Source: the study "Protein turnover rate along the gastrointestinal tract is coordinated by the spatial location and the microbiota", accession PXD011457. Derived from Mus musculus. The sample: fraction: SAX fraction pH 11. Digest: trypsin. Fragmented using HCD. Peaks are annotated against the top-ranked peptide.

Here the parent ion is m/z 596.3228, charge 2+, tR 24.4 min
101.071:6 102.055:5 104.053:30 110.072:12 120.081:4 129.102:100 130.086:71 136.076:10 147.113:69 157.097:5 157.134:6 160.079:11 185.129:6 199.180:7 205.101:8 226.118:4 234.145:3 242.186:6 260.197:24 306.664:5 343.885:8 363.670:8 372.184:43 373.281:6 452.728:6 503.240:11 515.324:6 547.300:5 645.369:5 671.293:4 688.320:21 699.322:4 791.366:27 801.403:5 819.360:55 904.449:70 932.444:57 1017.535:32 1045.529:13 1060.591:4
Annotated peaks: 101.071 = Q immonium | 104.053 = M immonium | 129.102 = y1-H2O | 130.086 = y1-NH3 | 147.113 = y1 | 205.101 = a2 | 242.186 = y2-H2O | 260.197 = y2 | 373.281 = y3 | 503.240 = b4 | 671.293 = b6-NH3 | 688.320 = b6 | 791.366 = a7 | 819.360 = b7 | 904.449 = a8 | 932.444 = b8 | 1017.535 = a9 | 1045.529 = b9 | 1060.591 = y9
Interpretation: MTNRQGMLLK (confidence 99%)
Modifications: none | Monoisotopic mass: 1190.6264 Da | Share of listed intensity explained: 79% | Cleavages seen: 6 of 9 | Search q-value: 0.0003 | Protein match: Structural maintenance of chromosomes protein 3 (Smc3, Q9CW03) | Protein's organism: Mus musculus